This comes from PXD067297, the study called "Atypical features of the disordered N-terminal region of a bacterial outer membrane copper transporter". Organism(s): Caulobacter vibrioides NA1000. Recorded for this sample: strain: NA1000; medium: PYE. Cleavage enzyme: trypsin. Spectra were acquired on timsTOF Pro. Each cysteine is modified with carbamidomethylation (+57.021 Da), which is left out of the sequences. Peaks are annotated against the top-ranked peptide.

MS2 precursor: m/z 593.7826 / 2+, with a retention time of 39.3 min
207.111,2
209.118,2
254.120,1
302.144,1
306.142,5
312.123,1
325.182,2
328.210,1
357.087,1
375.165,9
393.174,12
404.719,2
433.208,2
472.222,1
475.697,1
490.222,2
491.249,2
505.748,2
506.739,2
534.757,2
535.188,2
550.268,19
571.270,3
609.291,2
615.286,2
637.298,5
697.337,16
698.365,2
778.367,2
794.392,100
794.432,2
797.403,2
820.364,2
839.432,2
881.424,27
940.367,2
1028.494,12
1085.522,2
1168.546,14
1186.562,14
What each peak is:
mz,ion
550.268,y5
697.337,y6
794.392,y7
881.424,y8
1028.494,y9
1085.522,y10
306.142,b3
393.174,b4
490.222,b5
637.298,b6
505.748,y9-H2O(2+)
534.757,y10-NH3(2+)
375.165,b4-H2O
472.222,b5-H2O
1186.562,parent
Potential peptides:
#1 TGFSPFGFNGR (confidence 0.99)
Molecular formula: C55H75N15O15 | Monoisotopic mass: 1185.5567 Da | Matched intensity: 80% | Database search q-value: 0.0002 | Source protein: TonB-dependent outer membrane receptor (CCNA_01738, A0A0H3C848) | Location: 789-799 | Neutral mass: 1185.551 Da